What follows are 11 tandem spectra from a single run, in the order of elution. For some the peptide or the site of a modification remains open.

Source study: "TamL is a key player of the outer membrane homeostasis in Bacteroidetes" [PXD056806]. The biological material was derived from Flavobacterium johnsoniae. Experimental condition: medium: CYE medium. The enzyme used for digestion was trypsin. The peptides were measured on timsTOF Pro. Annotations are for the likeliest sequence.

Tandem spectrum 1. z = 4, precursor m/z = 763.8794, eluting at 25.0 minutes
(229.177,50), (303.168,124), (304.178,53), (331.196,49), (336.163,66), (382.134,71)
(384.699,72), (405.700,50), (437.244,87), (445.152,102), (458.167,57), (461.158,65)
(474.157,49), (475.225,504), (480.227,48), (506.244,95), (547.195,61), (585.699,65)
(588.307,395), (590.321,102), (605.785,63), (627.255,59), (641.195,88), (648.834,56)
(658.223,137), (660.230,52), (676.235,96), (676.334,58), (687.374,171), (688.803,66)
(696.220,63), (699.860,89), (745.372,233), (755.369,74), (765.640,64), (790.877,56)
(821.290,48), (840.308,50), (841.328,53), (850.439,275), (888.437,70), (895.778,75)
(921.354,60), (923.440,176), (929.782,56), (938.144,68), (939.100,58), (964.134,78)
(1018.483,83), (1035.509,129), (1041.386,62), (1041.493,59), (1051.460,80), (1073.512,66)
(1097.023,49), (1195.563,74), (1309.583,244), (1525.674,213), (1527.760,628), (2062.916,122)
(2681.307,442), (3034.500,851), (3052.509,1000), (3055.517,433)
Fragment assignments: 437.244 = y8++, 506.244 = y4, 745.372 = y7, 790.877 = b14-H2O++, 923.440 = b8-H2O, 2062.916 = b19-H2O, 2681.307 = y25, 3052.509 = precursor
Candidate: ENKPEEITPEKTDSPAAENVKPAAEETK
Conf.: tentative, 60%
Probably mixed in: ESNC[Carbamidomethyl]GQYVIGDQR (2+, m/z 763.33): 475.225 = y4, 588.307 = y5, 676.235 = b6, 687.374 = y6, 850.439 = y7

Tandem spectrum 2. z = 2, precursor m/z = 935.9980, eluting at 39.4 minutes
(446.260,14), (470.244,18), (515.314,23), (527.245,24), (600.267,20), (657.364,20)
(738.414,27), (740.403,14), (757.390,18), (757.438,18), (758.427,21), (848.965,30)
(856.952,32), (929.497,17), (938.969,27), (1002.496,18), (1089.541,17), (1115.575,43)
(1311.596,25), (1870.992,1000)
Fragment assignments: 446.260 = y4, 657.364 = b6, 738.414 = b7-H2O, 856.952 = y15++, 1002.496 = y9, 1115.575 = y10, 1870.992 = precursor
Candidate: TGKEIQVIENNQALADK
Conf.: fairly confident, 90%
Mods: none; Matched intensity: 81%; Organism: Flavobacterium johnsoniae

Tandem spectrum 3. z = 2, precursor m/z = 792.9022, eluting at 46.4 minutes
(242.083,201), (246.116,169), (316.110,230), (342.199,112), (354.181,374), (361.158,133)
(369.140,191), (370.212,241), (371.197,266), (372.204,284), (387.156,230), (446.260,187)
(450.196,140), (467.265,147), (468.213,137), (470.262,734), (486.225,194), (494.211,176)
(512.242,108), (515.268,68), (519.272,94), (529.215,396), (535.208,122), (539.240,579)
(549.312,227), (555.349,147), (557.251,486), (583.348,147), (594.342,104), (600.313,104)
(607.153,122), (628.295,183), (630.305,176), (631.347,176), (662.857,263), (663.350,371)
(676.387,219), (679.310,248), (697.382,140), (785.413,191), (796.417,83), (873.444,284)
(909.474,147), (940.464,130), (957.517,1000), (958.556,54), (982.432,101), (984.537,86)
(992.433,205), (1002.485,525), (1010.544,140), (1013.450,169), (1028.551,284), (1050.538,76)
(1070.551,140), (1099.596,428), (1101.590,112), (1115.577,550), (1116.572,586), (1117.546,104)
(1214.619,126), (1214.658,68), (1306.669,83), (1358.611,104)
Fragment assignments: 316.110 = b3, 369.140 = b4-H2O, 387.156 = b4, 468.213 = b5-H2O, 470.262 = y9-H2O++, 486.225 = b5, 539.240 = b6-H2O, 557.251 = b6, 628.295 = b7, 631.347 = y5, 957.517 = y9, 1010.544 = y10-H2O, 1028.551 = y10, 1099.596 = y11
Candidate: EEGAVAAPTAGLHFSK
Conf.: fairly confident, 90%
Mods: none; Matched intensity: 35%; Organism: Flavobacterium johnsoniae
Probably mixed in: EIQVIENNQALADK (2+, m/z 792.91): 446.260 = y4, 583.348 = b5, 873.444 = y8, 1002.485 = y9, 1115.577 = y10

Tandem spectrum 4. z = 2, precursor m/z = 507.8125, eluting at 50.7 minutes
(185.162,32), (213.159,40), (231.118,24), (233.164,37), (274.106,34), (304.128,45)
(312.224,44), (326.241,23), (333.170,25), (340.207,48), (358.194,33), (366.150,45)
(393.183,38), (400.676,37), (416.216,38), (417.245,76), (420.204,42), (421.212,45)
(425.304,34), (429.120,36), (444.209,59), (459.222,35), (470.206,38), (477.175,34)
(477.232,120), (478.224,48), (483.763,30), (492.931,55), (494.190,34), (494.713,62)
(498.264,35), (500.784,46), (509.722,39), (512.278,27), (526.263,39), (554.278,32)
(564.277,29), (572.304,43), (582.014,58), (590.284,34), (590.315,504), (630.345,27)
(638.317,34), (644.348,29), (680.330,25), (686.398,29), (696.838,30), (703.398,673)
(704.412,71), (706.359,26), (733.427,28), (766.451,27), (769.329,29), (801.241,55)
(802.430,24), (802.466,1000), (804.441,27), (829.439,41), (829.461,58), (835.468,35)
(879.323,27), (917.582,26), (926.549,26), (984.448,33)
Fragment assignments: 185.162 = a2, 213.159 = b2, 312.224 = b3, 326.241 = int(IVL), 420.204 = y4, 425.304 = b4, 459.222 = y5-H2O, 477.232 = y5, 572.304 = y6-H2O, 590.315 = y6, 703.398 = y7, 802.466 = y8
Candidate: VIVLIGSGEK
Conf.: confident, 99%
Mods: none; Matched intensity: 57%; Organism: Flavobacterium johnsoniae

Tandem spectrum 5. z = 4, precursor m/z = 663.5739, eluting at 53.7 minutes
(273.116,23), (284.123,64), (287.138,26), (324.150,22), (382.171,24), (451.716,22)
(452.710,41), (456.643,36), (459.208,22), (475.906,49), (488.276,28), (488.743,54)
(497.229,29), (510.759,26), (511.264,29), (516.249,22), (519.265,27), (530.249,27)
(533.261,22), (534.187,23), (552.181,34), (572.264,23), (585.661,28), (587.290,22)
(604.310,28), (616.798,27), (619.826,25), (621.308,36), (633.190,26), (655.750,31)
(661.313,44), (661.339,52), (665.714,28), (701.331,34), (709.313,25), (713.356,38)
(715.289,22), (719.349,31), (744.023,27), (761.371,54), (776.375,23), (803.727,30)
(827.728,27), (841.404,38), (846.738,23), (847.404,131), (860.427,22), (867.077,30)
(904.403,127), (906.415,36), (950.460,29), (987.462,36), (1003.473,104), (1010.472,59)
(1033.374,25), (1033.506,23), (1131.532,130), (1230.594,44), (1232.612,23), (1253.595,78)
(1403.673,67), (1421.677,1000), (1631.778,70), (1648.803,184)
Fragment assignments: 284.123 = int(PAD), 287.138 = y2-NH3, 452.710 = b8++, 497.229 = y8-NH3++, 516.249 = y4-NH3, 533.261 = y4, 604.310 = y5, 661.339 = y6, 701.331 = b6-NH3, 803.727 = y21+++, 846.738 = y22+++, 847.404 = y7, 904.403 = b8, 987.462 = b17-NH3++, 1003.473 = b9, 1010.472 = y8, 1131.532 = b10, 1230.594 = b11, 1253.595 = y10, 1403.673 = y12-H2O, 1421.677 = y12, 1631.778 = y14-NH3, 1648.803 = y14
Candidate: IEKDTMGEVQVPADKYWGAQTER
Conf.: confident, 99%
Mods: none; Matched intensity: 66%; Organism: Flavobacterium johnsoniae

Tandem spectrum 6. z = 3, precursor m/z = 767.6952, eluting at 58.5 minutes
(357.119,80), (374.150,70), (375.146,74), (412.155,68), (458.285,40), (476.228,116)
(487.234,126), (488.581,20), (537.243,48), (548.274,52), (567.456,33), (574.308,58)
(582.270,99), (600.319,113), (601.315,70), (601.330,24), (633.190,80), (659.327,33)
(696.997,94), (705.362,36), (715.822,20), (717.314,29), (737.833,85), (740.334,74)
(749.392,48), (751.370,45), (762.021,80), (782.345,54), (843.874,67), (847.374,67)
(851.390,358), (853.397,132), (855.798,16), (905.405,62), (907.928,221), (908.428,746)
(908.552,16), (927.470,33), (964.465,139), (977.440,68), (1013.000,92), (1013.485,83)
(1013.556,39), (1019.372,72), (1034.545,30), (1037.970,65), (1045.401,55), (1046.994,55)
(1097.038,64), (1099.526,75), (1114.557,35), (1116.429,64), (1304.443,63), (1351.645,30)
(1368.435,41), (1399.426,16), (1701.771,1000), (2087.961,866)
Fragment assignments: 357.119 = b3-NH3, 374.150 = b3, 487.234 = b4, 537.243 = int(PSSAHG), 600.319 = b5, 715.822 = y15++, 751.370 = b15-H2O++, 762.021 = precursor-NH3+++, 782.345 = y8, 851.390 = y18++, 853.397 = y9, 907.928 = y19++, 964.465 = y20++, 1351.645 = b13, 1701.771 = y18, 2087.961 = y21
Candidate: NVC[Carbamidomethyl]LIPSSAHGTNPASAAM[Oxidation]AGMK
Conf.: tentative, 60%
Other contenders: NVC[Carbamidomethyl]LIPSSAHGTNPASAAMAGM[Oxidation]K (doubtful, 30%)
Positional isomers that this scan does not fully resolve.
Organism: Flavobacterium johnsoniae

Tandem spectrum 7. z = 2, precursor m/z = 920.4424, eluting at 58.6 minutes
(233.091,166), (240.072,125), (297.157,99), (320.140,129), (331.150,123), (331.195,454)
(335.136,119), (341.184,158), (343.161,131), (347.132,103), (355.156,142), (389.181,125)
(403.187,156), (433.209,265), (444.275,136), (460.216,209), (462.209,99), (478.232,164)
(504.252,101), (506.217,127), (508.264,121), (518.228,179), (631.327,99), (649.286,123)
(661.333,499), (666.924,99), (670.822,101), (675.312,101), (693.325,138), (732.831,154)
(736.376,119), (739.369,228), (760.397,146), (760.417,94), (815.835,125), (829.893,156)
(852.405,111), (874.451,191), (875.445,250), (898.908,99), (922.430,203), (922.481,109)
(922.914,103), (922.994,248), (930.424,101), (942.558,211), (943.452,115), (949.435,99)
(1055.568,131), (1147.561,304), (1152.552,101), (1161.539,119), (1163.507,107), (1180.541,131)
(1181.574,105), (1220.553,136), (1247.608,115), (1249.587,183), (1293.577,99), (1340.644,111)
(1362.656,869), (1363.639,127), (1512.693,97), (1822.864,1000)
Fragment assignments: 331.195 = y3, 347.132 = b3-H2O, 444.275 = y4, 460.216 = b4-H2O, 478.232 = b4, 518.228 = b5-NH3, 661.333 = y6, 675.312 = b7-H2O, 693.325 = b7, 760.397 = y7, 829.893 = y16-H2O++, 874.451 = y8, 1147.561 = y10, 1161.539 = b11-H2O, 1362.656 = y13
Candidate: YNSLGGTC[Carbamidomethyl]LNVGC[Carbamidomethyl]IPSK
Conf.: fairly confident, 90%
Mods: carbamidomethylation on C8 and carbamidomethylation on C13; Matched intensity: 34%

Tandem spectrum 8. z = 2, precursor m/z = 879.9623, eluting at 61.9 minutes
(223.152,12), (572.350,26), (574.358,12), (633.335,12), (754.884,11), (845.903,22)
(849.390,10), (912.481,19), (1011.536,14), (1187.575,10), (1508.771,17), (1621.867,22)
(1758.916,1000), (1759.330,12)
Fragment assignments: 223.152 = a2, 572.350 = y6, 633.335 = b6, 754.884 = y16++, 912.481 = y10, 1187.575 = b12, 1508.771 = y16, 1621.867 = y17, 1758.916 = precursor
Candidate: HIGPDLDVPAGDIGVGAR
Conf.: fairly confident, 90%
Mods: none; Matched intensity: 94%

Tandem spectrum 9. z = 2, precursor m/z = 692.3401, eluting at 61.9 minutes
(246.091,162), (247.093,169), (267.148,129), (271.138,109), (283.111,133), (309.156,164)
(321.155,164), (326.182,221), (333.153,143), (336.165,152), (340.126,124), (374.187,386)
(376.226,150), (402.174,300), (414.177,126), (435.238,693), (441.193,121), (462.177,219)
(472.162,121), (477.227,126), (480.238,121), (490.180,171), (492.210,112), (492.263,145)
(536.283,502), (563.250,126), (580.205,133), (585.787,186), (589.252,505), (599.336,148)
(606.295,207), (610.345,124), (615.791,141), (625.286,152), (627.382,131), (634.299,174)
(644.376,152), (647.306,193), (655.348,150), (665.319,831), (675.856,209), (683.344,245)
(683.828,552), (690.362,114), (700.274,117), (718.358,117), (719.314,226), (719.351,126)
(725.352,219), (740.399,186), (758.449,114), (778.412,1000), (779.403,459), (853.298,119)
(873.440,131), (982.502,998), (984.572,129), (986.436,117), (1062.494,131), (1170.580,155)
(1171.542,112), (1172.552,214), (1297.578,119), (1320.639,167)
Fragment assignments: 246.091 = int(GMG), 271.138 = b3, 321.155 = y2-NH3, 374.187 = a4, 402.174 = b4, 435.238 = y3, 441.193 = b5-H2O, 536.283 = y4, 585.787 = y10++, 589.252 = b6-NH3, 634.299 = y11-NH3++, 647.306 = y5-H2O, 665.319 = y5, 683.344 = precursor-H2O++, 683.828 = precursor-NH3++, 719.351 = b7, 778.412 = y6, 982.502 = y8, 1170.580 = y10
Candidate: VNGMGFIETPYR
Conf.: confident, 99%
Mods: none; Matched intensity: 51%; Organism: Flavobacterium johnsoniae

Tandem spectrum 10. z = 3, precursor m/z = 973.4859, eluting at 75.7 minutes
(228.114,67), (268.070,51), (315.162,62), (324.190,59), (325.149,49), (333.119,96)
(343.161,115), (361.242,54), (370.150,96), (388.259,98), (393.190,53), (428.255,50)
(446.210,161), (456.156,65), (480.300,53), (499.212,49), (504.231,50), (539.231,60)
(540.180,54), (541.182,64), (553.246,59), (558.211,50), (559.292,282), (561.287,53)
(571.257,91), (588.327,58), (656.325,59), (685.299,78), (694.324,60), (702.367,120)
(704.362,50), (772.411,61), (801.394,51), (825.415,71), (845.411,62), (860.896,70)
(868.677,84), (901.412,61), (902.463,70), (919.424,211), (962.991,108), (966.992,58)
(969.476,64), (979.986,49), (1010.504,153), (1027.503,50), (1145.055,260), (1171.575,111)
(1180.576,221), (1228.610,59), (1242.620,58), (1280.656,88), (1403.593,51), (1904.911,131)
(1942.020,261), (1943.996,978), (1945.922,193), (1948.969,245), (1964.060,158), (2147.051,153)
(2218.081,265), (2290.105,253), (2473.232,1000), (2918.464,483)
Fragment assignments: 315.162 = y3-NH3, 333.119 = b3, 343.161 = int(AAAE), 446.210 = b4, 559.292 = b5, 772.411 = b8, 801.394 = y15-NH3++, 845.411 = y16++, 1010.504 = y9-H2O, 1027.503 = b20++, 1145.055 = y22++, 1171.575 = y23-H2O++, 1180.576 = y23++, 1228.610 = y24-NH3++, 1904.911 = y18, 2147.051 = y20, 2218.081 = y21, 2473.232 = y24
Candidate: MSNIIAAAEITNADAIHPGYGFLSENAK
Conf.: fairly confident, 90%
Mods: none; Matched intensity: 38%

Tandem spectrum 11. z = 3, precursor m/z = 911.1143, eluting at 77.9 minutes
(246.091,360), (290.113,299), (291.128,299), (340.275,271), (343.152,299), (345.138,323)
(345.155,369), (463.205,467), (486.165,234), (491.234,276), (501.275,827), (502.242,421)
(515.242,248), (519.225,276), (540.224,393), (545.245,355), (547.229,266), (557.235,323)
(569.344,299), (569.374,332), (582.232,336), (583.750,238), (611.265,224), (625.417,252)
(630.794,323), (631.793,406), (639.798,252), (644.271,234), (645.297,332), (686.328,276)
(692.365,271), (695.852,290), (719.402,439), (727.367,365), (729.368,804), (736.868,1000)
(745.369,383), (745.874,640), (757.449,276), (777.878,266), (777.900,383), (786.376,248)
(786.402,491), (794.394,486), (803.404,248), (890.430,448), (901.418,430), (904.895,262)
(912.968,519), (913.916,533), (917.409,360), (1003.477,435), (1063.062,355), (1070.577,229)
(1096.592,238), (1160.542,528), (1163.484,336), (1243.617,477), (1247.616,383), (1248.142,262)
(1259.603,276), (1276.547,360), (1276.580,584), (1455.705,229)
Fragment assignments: 246.091 = b2, 345.138 = int(ATDG), 345.155 = b3, 501.275 = y4, 557.235 = b6-NH3, 645.297 = b7, 729.368 = y6, 786.402 = y7, 901.418 = y8, 1163.484 = b12, 1243.617 = y12, 1276.580 = b13
Candidate: NMVTGAAQM[Oxidation]DGAILVVAATDGPMPQTR
Conf.: fairly confident, 85%
Other contenders: NMVTGAAQMDGAILVVAATDGPM[Oxidation]PQTR (doubtful, 5%)
Positional isomers that this scan does not fully resolve.
Mods: oxidation on M9; Matched intensity: 24%; Organism: Flavobacterium johnsoniae